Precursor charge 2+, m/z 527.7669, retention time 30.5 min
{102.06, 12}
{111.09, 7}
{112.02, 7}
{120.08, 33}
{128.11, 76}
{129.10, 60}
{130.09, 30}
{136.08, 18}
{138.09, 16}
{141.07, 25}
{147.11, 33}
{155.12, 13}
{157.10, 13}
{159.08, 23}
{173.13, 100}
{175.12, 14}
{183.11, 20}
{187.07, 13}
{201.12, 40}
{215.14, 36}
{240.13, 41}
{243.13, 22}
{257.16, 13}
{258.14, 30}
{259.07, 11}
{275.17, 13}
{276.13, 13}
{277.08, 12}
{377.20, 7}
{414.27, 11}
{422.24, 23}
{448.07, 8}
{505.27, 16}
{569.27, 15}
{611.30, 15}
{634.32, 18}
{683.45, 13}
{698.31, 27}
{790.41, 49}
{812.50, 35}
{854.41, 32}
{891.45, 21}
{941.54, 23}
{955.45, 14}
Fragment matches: {"102.06": "imm. E", "120.08": "imm. F", "129.10": "y1-H2O", "130.09": "y1-NH3", "141.07": "internal-TG-H2O", "147.11": "y1", "157.10": "internal-GV", "159.08": "internal-TG", "173.13": "a2", "183.11": "b2-H2O", "201.12": "b2", "240.13": "b3-H2O", "257.16": "y2-H2O", "258.14": "b3", "259.07": "internal-EM(ox)-H2O", "275.17": "y2", "276.13": "internal-FQ", "277.08": "internal-EM(ox)", "422.24": "y3", "505.27": "y4-CH4SO", "569.27": "y4", "634.32": "y5-CH4SO", "698.31": "y5", "790.41": "y7-CH4SO", "854.41": "y7", "891.45": "y8-CH4SO", "955.45": "y8"}
Candidate: VTGVEM(ox)FQK [99%]
Modifications: oxidation on M6
Elemental formula: C46H75N11O15S
Calculated monoisotopic mass: 1053.5165 Da
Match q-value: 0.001
Protein: Elongation factor Tu (tuf, P33171)
Position in protein: 266-274
Organism: Synechococcus elongatus
Precursor neutral mass: 1053.519 Da
Termini: one end was not made by the enzyme

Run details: Taxon: Synechococcus elongatus PCC 7942 = FACHB-805. Recorded for this sample: strain: PCC 7942; material: isolated thylakoid membranes; genotype: wild type; medium: BG11; treatment: growth light (40 µmol photons m-2 s-1); time: 14 days. Proteins were cut into peptides with trypsin. What were the spectra measured on? Q Exactive.